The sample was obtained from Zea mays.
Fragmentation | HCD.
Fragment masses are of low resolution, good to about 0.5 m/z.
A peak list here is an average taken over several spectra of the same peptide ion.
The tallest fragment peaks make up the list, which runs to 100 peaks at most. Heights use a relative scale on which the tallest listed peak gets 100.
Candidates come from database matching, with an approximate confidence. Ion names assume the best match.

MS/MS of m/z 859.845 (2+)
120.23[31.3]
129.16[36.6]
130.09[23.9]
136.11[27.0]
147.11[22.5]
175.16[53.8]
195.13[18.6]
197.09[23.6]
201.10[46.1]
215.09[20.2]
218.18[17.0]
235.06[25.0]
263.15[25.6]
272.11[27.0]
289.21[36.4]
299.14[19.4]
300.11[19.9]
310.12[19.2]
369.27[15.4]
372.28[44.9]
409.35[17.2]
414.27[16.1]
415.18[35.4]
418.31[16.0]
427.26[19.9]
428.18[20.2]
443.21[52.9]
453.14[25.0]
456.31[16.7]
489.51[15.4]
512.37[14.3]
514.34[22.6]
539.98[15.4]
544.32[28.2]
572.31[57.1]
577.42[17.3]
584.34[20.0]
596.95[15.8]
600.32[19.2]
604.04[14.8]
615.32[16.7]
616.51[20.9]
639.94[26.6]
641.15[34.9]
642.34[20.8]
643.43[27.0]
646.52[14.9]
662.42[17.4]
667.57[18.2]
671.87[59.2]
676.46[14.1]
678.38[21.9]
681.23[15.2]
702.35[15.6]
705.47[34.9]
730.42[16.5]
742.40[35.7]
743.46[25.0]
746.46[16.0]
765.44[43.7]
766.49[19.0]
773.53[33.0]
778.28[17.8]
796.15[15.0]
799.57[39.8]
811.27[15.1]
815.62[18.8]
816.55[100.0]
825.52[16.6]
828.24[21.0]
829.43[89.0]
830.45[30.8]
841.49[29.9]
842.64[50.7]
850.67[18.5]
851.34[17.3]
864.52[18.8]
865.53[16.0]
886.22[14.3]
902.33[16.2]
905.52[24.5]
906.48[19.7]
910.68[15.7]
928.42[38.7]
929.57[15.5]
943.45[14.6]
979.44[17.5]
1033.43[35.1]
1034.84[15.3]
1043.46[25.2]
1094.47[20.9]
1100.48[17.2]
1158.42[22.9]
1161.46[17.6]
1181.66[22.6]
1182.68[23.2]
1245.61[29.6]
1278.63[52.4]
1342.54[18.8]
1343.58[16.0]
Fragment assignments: y1 = 175.16, y3 = 453.14, y4 = 584.34, y5 = 641.15, y6 = 742.40, y7 = 829.43, y7++ = 415.18, y8 = 928.42, y9 = 1043.46, y10 = 1158.42, y11 = 1245.61, y12 = 1342.54, y12++ = 671.87, b2 = 263.15, b6 = 676.46, y2-NH3 = 289.21, b4-H2O = 456.31, b5-NH3 = 544.32, y7 isotope = 830.45, y8 isotope = 929.57, y12 isotope = 1343.58
Top hit: FDNPSDDVSTGMM[Oxidation]MR
Chance of being right: 0.50
Runners-up: FDNPSDDVSTGMMM[Oxidation]R 0.35; FDNPSDDVSTGM[Oxidation]MMR 0.10
The site of the modification is ambiguous.